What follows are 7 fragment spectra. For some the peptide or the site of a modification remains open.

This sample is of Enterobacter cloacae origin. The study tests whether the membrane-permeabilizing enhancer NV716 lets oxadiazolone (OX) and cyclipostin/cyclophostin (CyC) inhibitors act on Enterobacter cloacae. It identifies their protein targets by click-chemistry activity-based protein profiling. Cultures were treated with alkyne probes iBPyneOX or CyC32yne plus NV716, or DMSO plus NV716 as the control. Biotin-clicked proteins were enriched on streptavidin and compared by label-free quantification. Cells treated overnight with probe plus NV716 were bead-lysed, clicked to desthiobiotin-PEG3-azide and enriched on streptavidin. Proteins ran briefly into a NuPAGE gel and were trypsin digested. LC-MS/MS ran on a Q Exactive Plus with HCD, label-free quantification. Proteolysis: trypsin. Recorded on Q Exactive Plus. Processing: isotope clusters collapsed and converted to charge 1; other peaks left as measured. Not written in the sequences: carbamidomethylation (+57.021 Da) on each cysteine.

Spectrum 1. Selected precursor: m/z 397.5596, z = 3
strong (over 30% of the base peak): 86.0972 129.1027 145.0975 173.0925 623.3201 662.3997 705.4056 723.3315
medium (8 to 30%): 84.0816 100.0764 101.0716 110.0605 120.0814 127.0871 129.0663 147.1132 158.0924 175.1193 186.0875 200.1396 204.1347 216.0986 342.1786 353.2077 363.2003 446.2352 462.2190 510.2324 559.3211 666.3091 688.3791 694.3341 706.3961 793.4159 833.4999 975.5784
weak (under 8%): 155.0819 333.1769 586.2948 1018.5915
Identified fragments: no assignments
Best candidate: no reliable match
Measured neutral mass: 1189.657 Da

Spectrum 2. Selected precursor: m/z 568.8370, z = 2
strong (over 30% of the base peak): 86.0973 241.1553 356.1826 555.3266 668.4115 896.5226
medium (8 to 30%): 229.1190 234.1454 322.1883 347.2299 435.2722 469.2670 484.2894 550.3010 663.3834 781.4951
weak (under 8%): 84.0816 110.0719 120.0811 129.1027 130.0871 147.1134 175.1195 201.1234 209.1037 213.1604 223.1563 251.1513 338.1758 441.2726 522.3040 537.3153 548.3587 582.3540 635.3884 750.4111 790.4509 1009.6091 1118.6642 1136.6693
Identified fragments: 147.1134 [y1], 234.1454 [y2], 347.2299 [y3], 484.2894 [y4], 555.3266 [y5], 668.4115 [y6], 781.4951 [y7], 896.5226 [y8], 1009.6091 [y9], 241.1553 [b2], 356.1826 [b3], 469.2670 [b4], 582.3540 [b5], 790.4509 [b7], 129.1027 [y1-18], 130.0871 [y1-17], 537.3153 [y5-18], 338.1758 [b3-18], 213.1604 [a2], 441.2726 [a4], 1136.6693 [prec], 201.1234 [int IS], 209.1037 [int AH], 223.1563 [int HI-28], 229.1190 [int LD], 251.1513 [int HI], 322.1883 [int IAH], 435.2722 [int LIAH], 84.0816 [imm. K-17], 86.0973 [imm. L/I], 110.0719 [imm. H]
Best candidate: [+27.9949]-VLDLIAHISK
Certainty: 0.85
Backbone bonds with an ion: 9 of 9 | Measured neutral mass: 1135.659 Da

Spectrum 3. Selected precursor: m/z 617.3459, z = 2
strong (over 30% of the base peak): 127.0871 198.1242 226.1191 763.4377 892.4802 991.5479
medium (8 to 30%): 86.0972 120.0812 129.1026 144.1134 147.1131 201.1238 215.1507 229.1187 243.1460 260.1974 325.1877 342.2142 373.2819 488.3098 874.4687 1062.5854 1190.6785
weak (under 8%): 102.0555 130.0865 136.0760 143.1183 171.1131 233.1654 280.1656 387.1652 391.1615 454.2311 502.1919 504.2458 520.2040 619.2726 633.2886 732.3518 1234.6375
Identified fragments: 147.1131 [y1], 260.1974 [y2], 373.2819 [y3], 488.3098 [y4], 763.4377 [y6], 892.4802 [y7], 991.5479 [y8], 1062.5854 [y9], 243.1460 [b2], 342.2142 [b3], 129.1026 [y1-18], 130.0865 [y1-17], 874.4687 [y7-18], 226.1191 [b2-17], 325.1877 [b3-17], 454.2311 [b4-17], 144.1134 [a1], 215.1507 [a2], 143.1183 [int AV-28], 171.1131 [int AV], 201.1238 [int VE-28], 229.1187 [int VE], 391.1615 [int FQD], 504.2458 [int VEFQ], 520.2040 [int EFQD], 86.0972 [imm. L/I], 102.0555 [imm. E], 120.0812 [imm. F]
Best candidate: K[+43.0058]AVEFQDILK
Certainty: 0.85
Backbone bonds with an ion: 8 of 9 | Measured neutral mass: 1232.677 Da

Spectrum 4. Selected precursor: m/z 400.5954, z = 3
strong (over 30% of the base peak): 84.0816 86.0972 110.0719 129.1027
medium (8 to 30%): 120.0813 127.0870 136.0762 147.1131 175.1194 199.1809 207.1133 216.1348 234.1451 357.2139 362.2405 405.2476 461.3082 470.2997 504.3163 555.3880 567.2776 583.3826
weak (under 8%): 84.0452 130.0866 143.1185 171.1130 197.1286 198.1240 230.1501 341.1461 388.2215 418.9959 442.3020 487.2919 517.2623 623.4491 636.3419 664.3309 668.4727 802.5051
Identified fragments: 147.1131 [y1], 234.1451 [y2], 405.2476 [y3], 504.3163 [y4], 470.2997 [b4], 583.3826 [b5], 129.1027 [y1-18], 130.0866 [y1-17], 216.1348 [y2-18], 388.2215 [y3-17], 487.2919 [y4-17], 199.1809 [a2], 442.3020 [a4], 555.3880 [a5], 357.2139 [int LKD], 84.0816 [imm. K-17], 86.0972 [imm. L/I]
Best candidate: ILKDIIVK[+43.0058]SK
Certainty: 0.90
Backbone bonds with an ion: 6 of 9 | From protein: Isoleucine--tRNA ligase (ileS, A0A7H8U9I7) | Measured neutral mass: 1198.764 Da

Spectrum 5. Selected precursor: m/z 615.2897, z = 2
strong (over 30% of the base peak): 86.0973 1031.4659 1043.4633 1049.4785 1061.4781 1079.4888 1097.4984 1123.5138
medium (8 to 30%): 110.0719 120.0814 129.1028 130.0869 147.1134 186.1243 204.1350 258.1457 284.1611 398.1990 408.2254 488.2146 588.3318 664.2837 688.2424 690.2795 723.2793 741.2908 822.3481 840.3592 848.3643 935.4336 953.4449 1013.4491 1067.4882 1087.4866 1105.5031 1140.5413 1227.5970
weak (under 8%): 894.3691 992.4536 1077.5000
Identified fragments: 147.1134 [y1], 204.1350 [y2], 1087.4866 [y9], 129.1028 [y1-18], 130.0869 [y1-17], 186.1243 [y2-18], 86.0973 [imm. L/I]
Best candidate: [+43.0058]-VIETM[+15.9949]YETGK
Certainty: 0.40
Measured neutral mass: 1228.565 Da

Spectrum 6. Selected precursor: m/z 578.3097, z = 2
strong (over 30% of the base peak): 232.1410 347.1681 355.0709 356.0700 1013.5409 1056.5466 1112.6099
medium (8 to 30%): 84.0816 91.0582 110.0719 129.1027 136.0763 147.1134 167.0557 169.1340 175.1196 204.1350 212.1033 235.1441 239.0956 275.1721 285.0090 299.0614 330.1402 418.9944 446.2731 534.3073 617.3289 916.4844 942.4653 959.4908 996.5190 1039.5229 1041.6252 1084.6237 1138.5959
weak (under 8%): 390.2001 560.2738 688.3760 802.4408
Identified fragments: 147.1134 [y1], 204.1350 [y2], 275.1721 [y3], 390.2001 [y4], 617.3289 [y6], 959.4908 [y9], 1056.5466 [y10], 129.1027 [y1-18], 942.4653 [y9-17], 1039.5229 [y10-17], 169.1340 [a2], 84.0816 [imm. K-17]
Best candidate: VPNGK[+43.0058]NLDAGK
Certainty: 0.45
Close rivals: [+43.0058]-VPNGKNLDAGK, 0.40
The site of the modification is ambiguous.
Measured neutral mass: 1154.605 Da

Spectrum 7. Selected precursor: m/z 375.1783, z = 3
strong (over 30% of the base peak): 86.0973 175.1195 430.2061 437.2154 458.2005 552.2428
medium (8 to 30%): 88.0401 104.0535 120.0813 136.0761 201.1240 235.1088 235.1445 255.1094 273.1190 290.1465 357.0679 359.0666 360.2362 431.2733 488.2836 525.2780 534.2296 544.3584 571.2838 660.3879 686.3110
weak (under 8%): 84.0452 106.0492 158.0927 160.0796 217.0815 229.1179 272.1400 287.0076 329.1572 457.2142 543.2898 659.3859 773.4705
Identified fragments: 175.1195 [y1], 290.1465 [y2], 437.2154 [y3], 552.2428 [y4], 329.1572 [b3], 458.2005 [b4], 571.2838 [b5], 686.3110 [b6], 158.0927 [y1-17], 273.1190 [y2-17], 534.2296 [y4-18], 255.1094 [b2-17], 88.0401 [a1], 430.2061 [a4], 543.2898 [a5], 201.1240 [int ID-28], 229.1179 [int ID], 84.0452 [imm. E-18], 86.0973 [imm. L/I], 120.0813 [imm. F]
Best candidate: DRGEIDFDR via the M+1 peak
Certainty: 0.99
Backbone bonds with an ion: 6 of 8 | Measured neutral mass: 1122.513 Da (M+1 peak)